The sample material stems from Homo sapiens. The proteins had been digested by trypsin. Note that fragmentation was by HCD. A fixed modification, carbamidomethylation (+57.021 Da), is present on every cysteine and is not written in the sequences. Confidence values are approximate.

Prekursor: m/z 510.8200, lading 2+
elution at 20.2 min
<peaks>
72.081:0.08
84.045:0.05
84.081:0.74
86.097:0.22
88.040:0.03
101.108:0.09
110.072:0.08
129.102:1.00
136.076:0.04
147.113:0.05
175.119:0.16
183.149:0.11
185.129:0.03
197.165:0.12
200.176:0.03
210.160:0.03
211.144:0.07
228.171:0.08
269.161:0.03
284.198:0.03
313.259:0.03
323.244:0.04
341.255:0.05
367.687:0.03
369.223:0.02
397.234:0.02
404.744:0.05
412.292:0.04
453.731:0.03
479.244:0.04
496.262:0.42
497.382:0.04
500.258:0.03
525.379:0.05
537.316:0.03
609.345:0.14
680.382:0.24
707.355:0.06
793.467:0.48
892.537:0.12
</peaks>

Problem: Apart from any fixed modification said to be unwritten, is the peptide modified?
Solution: Modifications to report: none.

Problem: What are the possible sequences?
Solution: KVLALPSHR
Confidence: 99%
Could also be: none close

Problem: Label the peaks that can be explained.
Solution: 72.08 V immonium, 84.08 K-NH3 immonium, 86.10 L/I immonium, 101.11 a1, 110.07 H immonium, 175.12 y1, 185.13 LA internal, 200.18 a2, 210.16 b2-H2O, 211.14 b2-NH3, 228.17 b2, 284.20 VLA internal, 313.26 a3, 323.24 b3-H2O, 341.26 b3, 397.23 y7^2+, 412.29 b4, 496.26 y4, 497.38 a5, 525.38 b5, 609.35 y5, 680.38 y6, 793.47 y7, 892.54 y8

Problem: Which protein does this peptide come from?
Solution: RNA-binding protein 28 (RBM28, Q9NW13), residues 669 to 677.